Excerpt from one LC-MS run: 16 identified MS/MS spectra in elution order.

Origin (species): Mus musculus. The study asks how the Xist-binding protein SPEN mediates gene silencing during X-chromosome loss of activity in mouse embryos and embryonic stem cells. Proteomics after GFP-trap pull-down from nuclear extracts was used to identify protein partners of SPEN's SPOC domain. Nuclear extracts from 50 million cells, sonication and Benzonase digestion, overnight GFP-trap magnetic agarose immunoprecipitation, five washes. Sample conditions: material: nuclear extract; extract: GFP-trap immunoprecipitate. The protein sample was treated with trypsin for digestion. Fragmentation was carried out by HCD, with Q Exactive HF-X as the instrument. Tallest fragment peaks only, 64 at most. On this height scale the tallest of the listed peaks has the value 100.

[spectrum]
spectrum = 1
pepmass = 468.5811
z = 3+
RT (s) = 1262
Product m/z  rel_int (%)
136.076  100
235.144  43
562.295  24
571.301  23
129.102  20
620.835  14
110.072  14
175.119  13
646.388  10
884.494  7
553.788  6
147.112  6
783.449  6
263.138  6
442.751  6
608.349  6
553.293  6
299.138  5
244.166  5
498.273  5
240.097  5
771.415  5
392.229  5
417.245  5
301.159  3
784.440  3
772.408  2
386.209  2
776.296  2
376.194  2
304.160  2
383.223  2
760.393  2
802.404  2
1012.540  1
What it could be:
1) YVEQTHTKLER: near certain
Bonds covered: 8 of 10; Source protein: DNA endonuclease RBBP8 (Rbbp8, Q80YR6)
Fragment annotation: 110.072 is immonium H; 136.076 is immonium Y; 175.119 is y1; 235.144 is a2; 263.138 is b2; 304.160 is y2; 383.223 is y6-H2O++; 392.229 is y6++; 417.245 is y3; 442.751 is y7++; 498.273 is y8-NH3++; 562.295 is y9-H2O++; 571.301 is y9++; 620.835 is y10++; 646.388 is y5; 783.449 is y6; 884.494 is y7

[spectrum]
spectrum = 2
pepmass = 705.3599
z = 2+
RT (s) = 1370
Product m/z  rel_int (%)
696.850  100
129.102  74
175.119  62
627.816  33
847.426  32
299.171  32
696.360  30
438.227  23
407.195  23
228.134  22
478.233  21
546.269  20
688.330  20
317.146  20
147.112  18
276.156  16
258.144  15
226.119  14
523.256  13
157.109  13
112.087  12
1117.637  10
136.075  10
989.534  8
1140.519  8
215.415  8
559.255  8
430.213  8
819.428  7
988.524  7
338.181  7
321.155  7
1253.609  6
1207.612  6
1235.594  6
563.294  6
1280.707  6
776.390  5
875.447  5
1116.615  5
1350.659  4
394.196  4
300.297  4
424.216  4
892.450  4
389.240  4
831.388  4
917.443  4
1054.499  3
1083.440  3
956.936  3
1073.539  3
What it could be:
1) RLSSSSSAAPQYR: near certain
Bonds covered: 6 of 12; Source protein: Protein Shroom3 (Shroom3, Q9QXN0)
Fragment annotation: 112.087 is immonium R-NH3; 136.075 is immonium Y; 157.109 is y1-H2O; 175.119 is y1; 226.119 is int. PQ; 317.146 is int. SSAA; 321.155 is y2-NH3; 338.181 is y2; 424.216 is b9++; 546.269 is y4-NH3; 563.294 is y4; 688.330 is b7-NH3; 696.360 is precursor-H2O++; 696.850 is precursor-NH3++; 776.390 is b8; 819.428 is a9; 847.426 is b9; 1140.519 is y11; 1207.612 is a12; 1235.594 is b12; 1253.609 is y12

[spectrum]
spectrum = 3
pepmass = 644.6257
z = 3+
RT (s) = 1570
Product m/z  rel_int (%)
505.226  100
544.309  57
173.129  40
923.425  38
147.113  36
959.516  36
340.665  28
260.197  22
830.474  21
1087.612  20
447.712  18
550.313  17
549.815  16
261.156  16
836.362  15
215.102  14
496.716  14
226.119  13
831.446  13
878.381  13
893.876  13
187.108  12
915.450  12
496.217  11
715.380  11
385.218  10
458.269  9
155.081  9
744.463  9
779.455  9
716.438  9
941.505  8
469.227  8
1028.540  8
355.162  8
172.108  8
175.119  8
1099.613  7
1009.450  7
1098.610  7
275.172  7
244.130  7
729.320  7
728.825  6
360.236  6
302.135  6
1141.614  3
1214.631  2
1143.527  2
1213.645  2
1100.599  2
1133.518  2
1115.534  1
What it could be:
1) DVDHRRDDPYWSENK: very likely
Bonds covered: 5 of 14; Source protein: SAFB-like transcription modulator (Sltm, Q8CH25)
Fragment annotation: 147.113 is y1; 187.108 is a2; 215.102 is b2; 244.130 is y2-NH3; 261.156 is y2; 302.135 is a3; 447.712 is b7++; 496.217 is b8-H2O++; 496.716 is b8-NH3++; 505.226 is b8++; 836.362 is b13++; 923.425 is y7; 1009.450 is b8
Probable second peptide in the scan: SIKENSNAAIIK/2 at m/z 644.37, with 260.197 is y2; 830.474 is y8; 915.450 is b9; 959.516 is y9; 1028.540 is b10; 1087.612 is y10; 1141.614 is b11

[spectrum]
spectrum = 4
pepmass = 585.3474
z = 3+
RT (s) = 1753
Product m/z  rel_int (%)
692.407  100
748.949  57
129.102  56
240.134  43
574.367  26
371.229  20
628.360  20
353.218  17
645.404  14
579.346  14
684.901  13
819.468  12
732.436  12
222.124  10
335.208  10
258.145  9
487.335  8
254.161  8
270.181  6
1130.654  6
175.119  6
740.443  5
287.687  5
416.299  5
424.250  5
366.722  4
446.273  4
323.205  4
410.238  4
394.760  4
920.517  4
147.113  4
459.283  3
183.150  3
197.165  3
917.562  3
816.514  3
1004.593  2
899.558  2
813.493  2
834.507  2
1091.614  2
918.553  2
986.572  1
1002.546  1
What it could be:
1) EKLPRPLTSSASAIRK: near certain
Bonds covered: 11 of 15; Source protein: PHD finger protein 14 (Phf14, Q9D4H9)
Fragment annotation: 129.102 is y1-H2O; 147.113 is y1; 240.134 is b2-H2O; 254.161 is int. PR; 258.145 is b2; 287.687 is y5++; 323.205 is y6++; 353.218 is b3-H2O; 366.722 is y7++; 371.229 is b3; 410.238 is y8++; 416.299 is y3; 459.283 is b8-H2O++; 487.335 is y4; 574.367 is y5; 579.346 is precursor-H2O+++; 645.404 is y6; 692.407 is y13++; 732.436 is y7; 748.949 is y14++; 816.514 is b7-H2O; 819.468 is y8; 917.562 is b8-H2O; 920.517 is y9; 1004.593 is b9-H2O; 1091.614 is b10-H2O; 1130.654 is y11

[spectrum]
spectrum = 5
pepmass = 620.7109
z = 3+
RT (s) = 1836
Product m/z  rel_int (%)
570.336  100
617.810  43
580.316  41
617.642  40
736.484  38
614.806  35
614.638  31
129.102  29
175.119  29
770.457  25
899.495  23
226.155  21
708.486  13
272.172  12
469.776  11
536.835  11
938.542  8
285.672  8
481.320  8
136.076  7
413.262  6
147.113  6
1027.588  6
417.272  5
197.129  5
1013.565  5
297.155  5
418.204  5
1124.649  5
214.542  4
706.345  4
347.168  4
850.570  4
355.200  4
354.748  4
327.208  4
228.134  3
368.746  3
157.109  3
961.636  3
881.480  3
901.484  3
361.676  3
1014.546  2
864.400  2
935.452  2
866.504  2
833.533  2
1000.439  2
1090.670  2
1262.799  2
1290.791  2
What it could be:
1) KQRPLLPKETVPAVQR: near certain
Bonds covered: 7 of 15; Source protein: Protein kinase C binding protein 1 (Zmynd8, Q80Y82)
Fragment annotation: 157.109 is y1-H2O; 175.119 is y1; 197.129 is int. VP; 226.155 is int. PK; 228.134 is int. VQ; 285.672 is y5++; 355.200 is int. PKE; 368.746 is b6++; 413.262 is b3; 417.272 is b7++; 481.320 is b8++; 536.835 is b9-H2O++; 570.336 is y5; 708.486 is a6; 736.484 is b6; 770.457 is y7; 833.533 is b7; 881.480 is y8-H2O; 899.495 is y8; 961.636 is b8; 1027.588 is y9; 1090.670 is b9; 1124.649 is y10; 1262.799 is a11; 1290.791 is b11

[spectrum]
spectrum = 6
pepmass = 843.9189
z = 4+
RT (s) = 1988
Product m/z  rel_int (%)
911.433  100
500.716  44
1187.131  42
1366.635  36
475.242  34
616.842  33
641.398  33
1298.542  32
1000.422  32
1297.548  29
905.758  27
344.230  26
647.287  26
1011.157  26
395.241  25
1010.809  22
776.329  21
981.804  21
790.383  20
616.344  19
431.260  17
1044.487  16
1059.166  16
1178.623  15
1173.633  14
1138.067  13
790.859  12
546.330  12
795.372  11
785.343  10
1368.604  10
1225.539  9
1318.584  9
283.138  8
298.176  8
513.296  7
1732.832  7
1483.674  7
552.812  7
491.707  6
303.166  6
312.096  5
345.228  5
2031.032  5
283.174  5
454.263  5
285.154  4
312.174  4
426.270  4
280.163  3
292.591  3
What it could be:
1) KSKSPIPGQSYLGTERPSSVSSVHSEGDYHR: very likely
Bonds covered: 9 of 30; Source protein: Nuclear receptor corepressor 1 (Ncor1, Q60974)
Fragment annotation: 283.138 is int. PGQ; 285.154 is int. SKS-H2O; 298.176 is int. SPI; 303.166 is int. SKS; 312.174 is y2; 344.230 is b3; 426.270 is int. KSPI; 431.260 is b4; 475.242 is y3; 491.707 is y8-H2O++; 500.716 is y8++; 641.398 is b6; 647.287 is y5; 776.329 is y6; 911.433 is y25+++; 1000.422 is y8; 1173.633 is b11; 1178.623 is b23-NH3++; 1187.131 is b23++; 1366.635 is y25++

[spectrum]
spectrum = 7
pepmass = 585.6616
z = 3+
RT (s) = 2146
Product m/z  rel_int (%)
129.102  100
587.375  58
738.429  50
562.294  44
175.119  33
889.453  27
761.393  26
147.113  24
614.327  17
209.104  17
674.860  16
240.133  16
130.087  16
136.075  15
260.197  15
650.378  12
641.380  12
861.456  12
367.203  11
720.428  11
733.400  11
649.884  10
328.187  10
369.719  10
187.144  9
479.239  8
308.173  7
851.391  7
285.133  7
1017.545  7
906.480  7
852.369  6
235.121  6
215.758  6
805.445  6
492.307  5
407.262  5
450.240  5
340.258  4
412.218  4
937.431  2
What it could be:
1) TIRADGFQKPPHFIK: near certain
Bonds covered: 8 of 14; Source protein: BCLAF1 and THRAP3 family member 3 (Bclaf3, A2AG58)
Fragment annotation: 129.102 is y1-H2O; 130.087 is y1-NH3; 147.113 is y1; 187.144 is a2; 260.197 is y2; 369.719 is y6++; 407.262 is y3; 479.239 is int. PPHF; 614.327 is b6; 641.380 is y5; 674.860 is b12++; 733.400 is a7; 738.429 is y6; 761.393 is b7; 861.456 is a8; 889.453 is b8; 1017.545 is b9

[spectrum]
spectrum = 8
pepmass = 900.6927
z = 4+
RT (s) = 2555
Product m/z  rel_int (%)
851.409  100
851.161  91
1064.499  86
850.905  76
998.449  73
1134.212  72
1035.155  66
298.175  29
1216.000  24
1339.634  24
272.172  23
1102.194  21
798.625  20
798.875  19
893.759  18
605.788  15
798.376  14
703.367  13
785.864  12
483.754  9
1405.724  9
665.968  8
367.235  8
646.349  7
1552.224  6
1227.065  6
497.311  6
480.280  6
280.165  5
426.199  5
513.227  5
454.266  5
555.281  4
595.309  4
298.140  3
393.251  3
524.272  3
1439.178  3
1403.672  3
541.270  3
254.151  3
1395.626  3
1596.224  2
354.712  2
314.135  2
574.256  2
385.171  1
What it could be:
1) AKPLSPEAQPKEEAKPEAEFPDEDEETRLYR: very likely
Bonds covered: 12 of 30; Source protein: RNA-binding protein 33 (Rbm33, Q9CXK9)
Fragment annotation: 280.165 is b3-NH3; 298.140 is int. PEA; 298.175 is int. PLS; 314.135 is int. SPE; 354.712 is y5++; 385.171 is int. SPEA; 393.251 is b4-NH3; 426.199 is int. PEAQ; 480.280 is b5-NH3; 483.754 is y7++; 497.311 is b5; 524.272 is int. PLSPE; 541.270 is y8++; 555.281 is int. PKEEA; 595.309 is int. PLSPEA; 605.788 is y9++; 665.968 is y16+++; 703.367 is b13++; 850.905 is y29++++; 851.161 is y29++++ isotope; 851.409 is y29++++ 2nd isotope; 998.449 is y16++; 1035.155 is y26+++; 1064.499 is y8-NH3; 1134.212 is y29+++; 1227.065 is y20++; 1339.634 is y22++; 1403.672 is y23++; 1405.724 is b13; 1439.178 is y24++; 1552.224 is y26++

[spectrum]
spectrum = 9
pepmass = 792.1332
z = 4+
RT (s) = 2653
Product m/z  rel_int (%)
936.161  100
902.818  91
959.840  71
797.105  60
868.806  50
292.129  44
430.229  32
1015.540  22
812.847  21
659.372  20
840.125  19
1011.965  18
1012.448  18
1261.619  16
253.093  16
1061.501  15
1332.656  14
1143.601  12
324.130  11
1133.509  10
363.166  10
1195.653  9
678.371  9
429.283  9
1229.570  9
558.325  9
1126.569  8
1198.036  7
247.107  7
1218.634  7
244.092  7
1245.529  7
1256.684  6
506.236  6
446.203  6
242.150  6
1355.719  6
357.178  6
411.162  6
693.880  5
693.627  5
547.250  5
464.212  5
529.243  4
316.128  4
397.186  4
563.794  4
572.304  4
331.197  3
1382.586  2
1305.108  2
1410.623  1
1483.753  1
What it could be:
1) VDGSQGDRGQMNHNGAWVLQDQLTKPEGK: very likely
Bonds covered: 10 of 28; Source protein: Zinc finger protein 646 (Zfp646, Q6NV66)
Fragment annotation: 357.178 is int. LQD; 430.229 is y4; 558.325 is y5; 563.794 is y10-NH3++; 572.304 is y10++; 659.372 is y6; 812.847 is b16++; 1011.965 is b19++; 1015.540 is y9; 1126.569 is y10-NH3; 1133.509 is b21++; 1143.601 is y10; 1245.529 is b12; 1256.684 is y11; 1382.586 is b13

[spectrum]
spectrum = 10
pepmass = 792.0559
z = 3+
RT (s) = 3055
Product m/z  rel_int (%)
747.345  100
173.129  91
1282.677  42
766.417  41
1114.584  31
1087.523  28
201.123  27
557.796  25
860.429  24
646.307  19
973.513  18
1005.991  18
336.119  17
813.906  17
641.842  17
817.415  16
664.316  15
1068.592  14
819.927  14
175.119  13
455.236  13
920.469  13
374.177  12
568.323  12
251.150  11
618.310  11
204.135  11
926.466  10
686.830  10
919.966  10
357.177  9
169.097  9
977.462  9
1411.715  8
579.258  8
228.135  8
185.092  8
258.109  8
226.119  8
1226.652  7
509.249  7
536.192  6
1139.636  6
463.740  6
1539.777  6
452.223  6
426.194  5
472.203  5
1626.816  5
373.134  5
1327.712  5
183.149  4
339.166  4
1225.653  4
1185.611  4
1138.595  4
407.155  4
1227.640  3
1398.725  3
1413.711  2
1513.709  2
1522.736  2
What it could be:
1) SIYGDAEVQEPAPSLTPSRGDGK: near certain
Bonds covered: 10 of 22; Source protein: MISP family member 3 (Misp3, A0A087WQ89)
Fragment annotation: 169.097 is int. PA; 173.129 is a2; 185.092 is int. PS; 201.123 is b2; 204.135 is y2; 228.135 is int. VQ; 258.109 is int. QE; 336.119 is int. YGD; 339.166 is int. EVQ-H2O; 357.177 is int. EVQ; 373.134 is int. GDAE; 407.155 is int. YGDA; 557.796 is y11++; 641.842 is y13++; 817.415 is y8; 819.927 is y16++; 919.966 is y18++; 920.469 is y18++ isotope; 1005.991 is y20++; 1087.523 is y21++; 1114.584 is y11; 1282.677 is y13; 1411.715 is y14; 1539.777 is y15

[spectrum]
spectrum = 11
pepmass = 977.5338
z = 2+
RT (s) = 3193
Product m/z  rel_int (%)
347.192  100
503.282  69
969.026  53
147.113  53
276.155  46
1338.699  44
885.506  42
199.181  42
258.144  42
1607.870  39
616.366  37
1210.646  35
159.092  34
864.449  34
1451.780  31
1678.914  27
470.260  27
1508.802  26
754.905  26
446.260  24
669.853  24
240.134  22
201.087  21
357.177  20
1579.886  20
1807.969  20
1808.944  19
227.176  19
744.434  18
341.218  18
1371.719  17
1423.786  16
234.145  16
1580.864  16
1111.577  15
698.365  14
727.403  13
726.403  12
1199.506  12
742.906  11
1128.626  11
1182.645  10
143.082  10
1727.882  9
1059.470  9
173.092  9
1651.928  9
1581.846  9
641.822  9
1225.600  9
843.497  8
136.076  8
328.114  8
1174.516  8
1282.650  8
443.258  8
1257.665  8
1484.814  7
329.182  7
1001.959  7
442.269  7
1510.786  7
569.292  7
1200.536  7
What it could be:
1) LINELNEREVQLGVAEK: near certain
Bonds covered: 14 of 16
Fragment annotation: 147.113 is y1; 173.092 is int. AE-CO; 199.181 is a2; 201.087 is int. AE; 227.176 is b2; 258.144 is y2-H2O; 276.155 is y2; 329.182 is y3-H2O; 341.218 is b3; 347.192 is y3; 357.177 is int. INE; 446.260 is y4; 470.260 is b4; 503.282 is y5; 616.366 is y6; 669.853 is b11++; 726.403 is b12++; 727.403 is y7-NH3; 742.906 is y13++; 754.905 is b13++; 843.497 is y8; 864.449 is y15++; 969.026 is precursor-NH3++; 1111.577 is b9; 1128.626 is y10; 1182.645 is a10; 1210.646 is b10; 1257.665 is y11; 1338.699 is b11; 1371.719 is y12; 1423.786 is a12; 1451.780 is b12; 1484.814 is y13; 1508.802 is b13; 1579.886 is a14; 1607.870 is b14; 1678.914 is b15; 1727.882 is y15; 1807.969 is b16

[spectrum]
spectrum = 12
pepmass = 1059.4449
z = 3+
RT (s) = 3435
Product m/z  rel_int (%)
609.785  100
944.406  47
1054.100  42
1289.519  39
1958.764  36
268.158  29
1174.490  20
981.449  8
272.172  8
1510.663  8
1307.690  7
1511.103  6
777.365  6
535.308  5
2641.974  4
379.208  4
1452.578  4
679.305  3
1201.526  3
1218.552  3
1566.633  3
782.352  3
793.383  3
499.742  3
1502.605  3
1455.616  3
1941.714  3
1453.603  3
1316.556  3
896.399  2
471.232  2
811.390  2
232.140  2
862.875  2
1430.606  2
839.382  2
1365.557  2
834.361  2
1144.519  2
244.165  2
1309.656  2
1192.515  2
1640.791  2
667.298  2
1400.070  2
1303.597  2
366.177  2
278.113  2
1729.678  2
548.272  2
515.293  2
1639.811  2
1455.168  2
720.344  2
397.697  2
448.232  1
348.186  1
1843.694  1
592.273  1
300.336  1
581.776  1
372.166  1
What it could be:
1) RGAYGGGYGGYDDYGGYNDGYGFGSDRFGR: near certain
Bonds covered: 18 of 29; Source protein: Heterogeneous nuclear ribonucleoprotein H2 (Hnrnph2, P70333)
Fragment annotation: 232.140 is y2; 268.158 is y4++; 278.113 is int. YN; 379.208 is y3; 397.697 is y7++; 448.232 is b4; 471.232 is y8++; 499.742 is y9++; 535.308 is y4; 609.785 is y11++; 667.298 is y12++; 720.344 is y6-NH3; 777.365 is y7-NH3; 782.352 is b8; 834.361 is y15++; 839.382 is b9; 862.875 is y16++; 896.399 is b10; 944.406 is y17++; 981.449 is y9-NH3; 1144.519 is y10-NH3; 1174.490 is b12; 1201.526 is y11-NH3; 1218.552 is y11; 1289.519 is b13; 1316.556 is y12-NH3; 1430.606 is y13-NH3; 1452.578 is b14; 1566.633 is b16; 1729.678 is b17; 1941.714 is b19-NH3; 1958.764 is b19

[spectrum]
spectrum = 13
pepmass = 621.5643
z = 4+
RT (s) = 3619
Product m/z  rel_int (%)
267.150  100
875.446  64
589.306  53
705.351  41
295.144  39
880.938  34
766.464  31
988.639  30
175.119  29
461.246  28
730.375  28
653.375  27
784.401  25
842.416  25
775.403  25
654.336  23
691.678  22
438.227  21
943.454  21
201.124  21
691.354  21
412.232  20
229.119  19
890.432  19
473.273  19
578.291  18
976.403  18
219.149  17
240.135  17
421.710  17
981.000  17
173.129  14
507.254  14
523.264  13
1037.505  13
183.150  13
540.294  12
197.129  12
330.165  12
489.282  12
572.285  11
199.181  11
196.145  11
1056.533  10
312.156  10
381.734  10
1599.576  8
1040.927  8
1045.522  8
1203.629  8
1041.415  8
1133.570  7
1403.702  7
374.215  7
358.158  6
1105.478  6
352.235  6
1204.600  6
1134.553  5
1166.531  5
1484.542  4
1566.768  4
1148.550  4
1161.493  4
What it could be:
1) FFVETVGHYSLFLTHSEKGER: near certain
Bonds covered: 13 of 20; Source protein: DENN domain-containing protein 2B (Dennd2b, Q924W7)
Fragment annotation: 175.119 is y1; 267.150 is a2; 295.144 is b2; 312.156 is int. VET-H2O; 330.165 is int. VET; 421.710 is y7++; 489.282 is y4; 523.264 is b4; 654.336 is y17+++; 705.351 is y6; 730.375 is y19+++; 842.416 is y7; 880.938 is y15++; 943.454 is y8; 981.000 is y17++; 1045.522 is y18++; 1056.533 is y9; 1203.629 is y10; 1403.702 is y12; 1566.768 is y13

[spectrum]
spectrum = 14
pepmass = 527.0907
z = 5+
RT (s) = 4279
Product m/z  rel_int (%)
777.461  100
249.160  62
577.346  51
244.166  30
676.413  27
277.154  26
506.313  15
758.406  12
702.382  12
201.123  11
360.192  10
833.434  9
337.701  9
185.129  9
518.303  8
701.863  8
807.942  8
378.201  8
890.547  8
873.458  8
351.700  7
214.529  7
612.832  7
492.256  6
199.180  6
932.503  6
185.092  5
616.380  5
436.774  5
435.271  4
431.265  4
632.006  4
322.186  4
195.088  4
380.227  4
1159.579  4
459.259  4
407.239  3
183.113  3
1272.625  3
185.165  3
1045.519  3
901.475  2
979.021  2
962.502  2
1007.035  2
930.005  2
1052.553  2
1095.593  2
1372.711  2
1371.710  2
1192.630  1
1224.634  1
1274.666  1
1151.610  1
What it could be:
1) AIPSLHGPLMVLNHVVRQDYFPK: very likely
Bonds covered: 10 of 22; Source protein: Ran GTPase-activating protein 1 (Rangap1, P46061)
Fragment annotation: 185.129 is b2; 244.166 is y2; 701.863 is y11++; 758.406 is y12++; 807.942 is y13++; 873.458 is y14++; 930.005 is y15++; 1007.035 is y17++; 1052.553 is y8; 1151.610 is y9
Probable second peptide in the scan: YLTVAAIFR/2 at m/z 527.31, with 277.154 is b2; 322.186 is y2; 378.201 is b3; 435.271 is y3; 577.346 is y5; 676.413 is y6; 777.461 is y7; 890.547 is y8

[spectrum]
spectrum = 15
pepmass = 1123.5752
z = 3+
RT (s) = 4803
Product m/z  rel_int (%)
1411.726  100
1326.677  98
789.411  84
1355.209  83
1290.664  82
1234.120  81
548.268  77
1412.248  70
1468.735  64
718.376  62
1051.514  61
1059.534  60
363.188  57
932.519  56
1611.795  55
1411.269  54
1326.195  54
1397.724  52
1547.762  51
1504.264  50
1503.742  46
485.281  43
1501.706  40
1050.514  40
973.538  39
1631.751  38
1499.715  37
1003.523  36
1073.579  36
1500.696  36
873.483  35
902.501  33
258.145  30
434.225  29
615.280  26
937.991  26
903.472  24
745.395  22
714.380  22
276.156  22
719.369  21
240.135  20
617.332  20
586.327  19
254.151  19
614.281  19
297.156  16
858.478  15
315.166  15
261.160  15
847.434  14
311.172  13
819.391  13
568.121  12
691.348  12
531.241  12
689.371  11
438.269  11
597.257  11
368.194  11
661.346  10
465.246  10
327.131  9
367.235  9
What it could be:
1) LLASLYRDRIQSSLEEENMFAIAGINASEK: very likely
Bonds covered: 14 of 29; Source protein: Nuclear pore complex protein Nup107 (Nup107, Q8BH74)
Fragment annotation: 258.145 is y2-H2O; 276.156 is y2; 363.188 is y3; 367.235 is b4-H2O; 434.225 is y4; 485.281 is int. RIQS; 531.241 is y5-NH3; 548.268 is y5; 661.346 is y6; 718.376 is y7; 789.411 is y8; 873.483 is b15++; 902.501 is y9; 932.519 is b8; 937.991 is b16++; 973.538 is y10; 1059.534 is b18++; 1234.120 is b21++; 1290.664 is b22++; 1326.195 is b23++; 1611.795 is b29++

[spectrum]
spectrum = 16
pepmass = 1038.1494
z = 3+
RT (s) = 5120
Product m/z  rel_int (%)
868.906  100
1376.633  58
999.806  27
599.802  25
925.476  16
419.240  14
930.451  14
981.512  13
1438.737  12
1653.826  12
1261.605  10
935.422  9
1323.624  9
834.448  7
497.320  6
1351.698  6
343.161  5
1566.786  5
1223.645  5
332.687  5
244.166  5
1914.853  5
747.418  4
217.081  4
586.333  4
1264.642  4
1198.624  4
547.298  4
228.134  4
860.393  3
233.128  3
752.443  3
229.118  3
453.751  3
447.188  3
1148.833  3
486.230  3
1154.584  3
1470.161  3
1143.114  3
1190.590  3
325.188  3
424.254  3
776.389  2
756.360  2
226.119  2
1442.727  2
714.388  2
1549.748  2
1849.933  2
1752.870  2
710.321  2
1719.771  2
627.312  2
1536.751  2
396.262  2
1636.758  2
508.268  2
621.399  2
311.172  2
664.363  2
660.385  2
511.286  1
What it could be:
1) DVRDTTLEPYADPYYDYEIERFWR: very likely
Bonds covered: 10 of 23; Source protein: Zinc finger CCCH domain-containing protein 18 (Zc3h18, Q0P678)
Fragment annotation: 217.081 is int. DT; 332.687 is y4++; 447.188 is int. PYAD; 453.751 is y6++; 486.230 is b4; 508.268 is y3; 599.802 is y8++; 664.363 is y4; 776.389 is y5-NH3; 860.393 is y12-NH3++; 868.906 is y12++; 930.451 is b8; 999.806 is y23+++; 1261.605 is b11; 1376.633 is b12; 1636.758 is b14; 1719.771 is y12-NH3; 1914.853 is b16